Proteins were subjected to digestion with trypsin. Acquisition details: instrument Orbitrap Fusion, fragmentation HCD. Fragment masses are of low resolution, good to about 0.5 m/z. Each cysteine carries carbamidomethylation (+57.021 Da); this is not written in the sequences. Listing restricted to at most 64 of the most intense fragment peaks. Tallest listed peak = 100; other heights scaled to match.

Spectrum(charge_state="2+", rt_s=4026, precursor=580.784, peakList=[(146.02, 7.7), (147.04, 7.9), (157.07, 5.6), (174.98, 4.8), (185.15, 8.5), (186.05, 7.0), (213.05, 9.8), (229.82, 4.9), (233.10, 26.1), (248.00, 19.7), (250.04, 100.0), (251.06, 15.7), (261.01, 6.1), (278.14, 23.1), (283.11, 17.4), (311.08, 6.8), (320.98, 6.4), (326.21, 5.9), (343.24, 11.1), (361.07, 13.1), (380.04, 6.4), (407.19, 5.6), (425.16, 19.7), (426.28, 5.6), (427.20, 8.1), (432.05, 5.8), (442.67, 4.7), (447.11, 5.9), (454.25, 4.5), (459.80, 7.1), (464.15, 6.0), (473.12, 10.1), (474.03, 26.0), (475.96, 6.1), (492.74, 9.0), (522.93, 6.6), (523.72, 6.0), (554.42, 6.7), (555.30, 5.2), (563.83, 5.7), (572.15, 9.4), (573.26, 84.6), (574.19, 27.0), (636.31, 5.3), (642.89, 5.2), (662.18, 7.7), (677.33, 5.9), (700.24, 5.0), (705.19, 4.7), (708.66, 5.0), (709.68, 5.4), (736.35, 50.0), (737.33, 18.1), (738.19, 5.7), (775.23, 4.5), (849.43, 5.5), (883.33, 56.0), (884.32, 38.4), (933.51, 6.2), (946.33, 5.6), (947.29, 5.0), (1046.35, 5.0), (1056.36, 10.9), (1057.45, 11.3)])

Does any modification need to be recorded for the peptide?
None to report.

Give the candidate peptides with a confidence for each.
NYFYPDLTK 0.99

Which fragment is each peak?
y1 at 147.04 | y2 at 248.00 | a2 at 250.04 | b2-17 at 261.01 | b2 at 278.14 | y3-18 at 343.24 | y3 at 361.07 | b3-18 at 407.19 | b3 at 425.16 | b3 13C at 426.28 | y5 at 573.26 | y5 13C at 574.19 | y6 at 736.35 | y6 13C at 737.33 | y7 at 883.33 | y7 13C at 884.32 | y8 at 1046.35

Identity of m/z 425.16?
m/z 425.16 = b3; the first 3 residues (NYF), charge 1+.

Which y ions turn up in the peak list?
y1, y2, y3, y5, y6, y7 and y8.

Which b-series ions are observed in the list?
b2 and b3.